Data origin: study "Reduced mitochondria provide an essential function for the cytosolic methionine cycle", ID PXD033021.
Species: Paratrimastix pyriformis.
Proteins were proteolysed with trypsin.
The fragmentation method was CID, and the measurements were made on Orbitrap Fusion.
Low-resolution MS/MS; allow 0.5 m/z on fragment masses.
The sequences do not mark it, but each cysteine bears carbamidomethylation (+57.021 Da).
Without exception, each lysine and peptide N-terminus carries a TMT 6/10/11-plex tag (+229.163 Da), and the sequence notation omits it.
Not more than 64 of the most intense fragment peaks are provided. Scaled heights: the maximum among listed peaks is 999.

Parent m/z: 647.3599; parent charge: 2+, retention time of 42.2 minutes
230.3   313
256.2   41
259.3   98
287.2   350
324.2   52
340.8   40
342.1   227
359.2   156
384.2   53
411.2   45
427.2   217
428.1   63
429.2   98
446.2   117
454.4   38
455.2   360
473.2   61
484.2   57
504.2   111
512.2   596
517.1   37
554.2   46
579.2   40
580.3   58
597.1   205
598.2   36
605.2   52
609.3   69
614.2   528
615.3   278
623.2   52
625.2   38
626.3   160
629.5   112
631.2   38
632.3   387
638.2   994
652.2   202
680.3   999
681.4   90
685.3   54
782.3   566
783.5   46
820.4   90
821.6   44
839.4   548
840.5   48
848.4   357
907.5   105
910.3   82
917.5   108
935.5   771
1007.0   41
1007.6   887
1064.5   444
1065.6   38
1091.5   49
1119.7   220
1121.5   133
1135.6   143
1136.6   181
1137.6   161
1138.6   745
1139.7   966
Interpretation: GPAGPAPASPSR (firm, 99%)
PTMs: only the fixed ones | Chemical formula: C53[13C]4H93N16[15N]O17 | Theoretical neutral mass: 1292.7040 Da | Precursor error: +1.0 ppm | Bond coverage: 9 of 11 | Protein match: Leucine-rich repeat and WD repeat-containing protein 1 (PAPYR_3887, A0ABQ8UNY5) | Position in protein: 884-895 | Protein's organism: Paratrimastix pyriformis
Matched peaks:
287.2 b1
342.1 y3-NH3
359.2 y3
384.2 b2
411.2 y9-H2O^2
427.2 a3
429.2 y4-NH3
446.2 y4
455.2 b3
484.2 a4
504.2 y11^2
512.2 b4
517.1 y5
597.1 y6-NH3
598.2 y6-NH3 iso1
609.3 b5
614.2 y6
615.3 y6 iso1
638.2 p-H2O^2
680.3 b6
681.4 b6 iso1
685.3 y7
782.3 y8
820.4 a8
839.4 y9
840.5 y9 iso1
848.4 b8
907.5 a9
910.3 y10
917.5 b9-H2O
935.5 b9
1007.6 y11
1091.5 a11